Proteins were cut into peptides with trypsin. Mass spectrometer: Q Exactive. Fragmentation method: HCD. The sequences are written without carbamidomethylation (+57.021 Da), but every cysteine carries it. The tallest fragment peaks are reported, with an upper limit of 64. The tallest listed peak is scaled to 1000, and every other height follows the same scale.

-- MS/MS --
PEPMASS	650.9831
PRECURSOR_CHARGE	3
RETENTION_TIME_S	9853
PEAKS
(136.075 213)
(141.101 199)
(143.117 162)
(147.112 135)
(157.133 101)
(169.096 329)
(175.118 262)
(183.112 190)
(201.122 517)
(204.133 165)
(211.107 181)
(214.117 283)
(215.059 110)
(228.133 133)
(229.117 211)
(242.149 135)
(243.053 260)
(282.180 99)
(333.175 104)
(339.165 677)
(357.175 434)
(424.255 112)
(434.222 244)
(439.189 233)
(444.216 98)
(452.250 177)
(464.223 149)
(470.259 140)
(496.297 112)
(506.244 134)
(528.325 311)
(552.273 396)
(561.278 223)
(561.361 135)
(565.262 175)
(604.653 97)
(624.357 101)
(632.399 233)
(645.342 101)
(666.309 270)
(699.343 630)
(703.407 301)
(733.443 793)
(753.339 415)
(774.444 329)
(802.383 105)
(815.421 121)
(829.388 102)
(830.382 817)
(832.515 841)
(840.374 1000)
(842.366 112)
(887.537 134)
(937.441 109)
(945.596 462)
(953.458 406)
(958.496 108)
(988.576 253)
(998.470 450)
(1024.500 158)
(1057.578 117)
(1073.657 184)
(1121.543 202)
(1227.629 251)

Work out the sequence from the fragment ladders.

A precursor at m/z 650.9831 with charge 3+ means a neutral mass of 1949.927 Da.

Here is the y series, read from the C-terminus and starting from water plus a proton (19.018):
y1 147.112: +128.094 = K
y2 204.133: +57.021 = G
y3 333.175: +129.042 = E
y4 434.222: +101.047 = T
y5 565.262: +131.040 = M
y6 666.309: +101.047 = T
y7 753.339: +87.030 = S
y8 840.374: +87.035 = S
y9 953.458: +113.084 = L/I
y10 1024.500: +71.042 = A
y11 1121.543: +97.043 = P
Final y -> MH+: 829.39 = a gap of unknown composition

Stepping through the b ions from the N-terminus, beginning from a proton (1.007):
b? 439.189: +438.182 = a gap of unknown composition
b? 552.273: +113.084 = L/I
b? 699.343: +147.070 = F
b? 830.382: +131.039 = M
b? 998.470: +168.088 = a gap that fits A + P (order open)

So far the sequence reads (438.182 Da)LFMPALSSTMTEGK, with masses in place of the unread parts. Read L as L or I.

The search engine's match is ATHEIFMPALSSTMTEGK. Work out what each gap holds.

438.182: ATHE, 438.186 by calculation
Calculated mass 1949.923 Da; observed 1949.927 Da.

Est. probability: 99%
What each peak is: y1+ at 147.112; y2+ at 204.133; int(PAL) at 282.180; y3+ at 333.175; y4+ at 434.222; b4+ at 439.189; b8++ at 464.223; b5+ at 552.273; y11++ at 561.278; y5+ at 565.262; y6+ at 666.309; b6+ at 699.343; y7+ at 753.339; a7+ at 802.383; b7+ at 830.382; y8+ at 840.374; y9+ at 953.458; b9+ at 998.470; y10+ at 1024.500; y11+ at 1121.543
Another precursor seems to contribute: EVQIVTASLTLK (2+), giving b2+ at 229.117; b3+ at 357.175; b4+ at 470.259; y5+ at 561.361; y6+ at 632.399; y7+ at 733.443; y8+ at 832.515; y9+ at 945.596; y10+ at 1073.657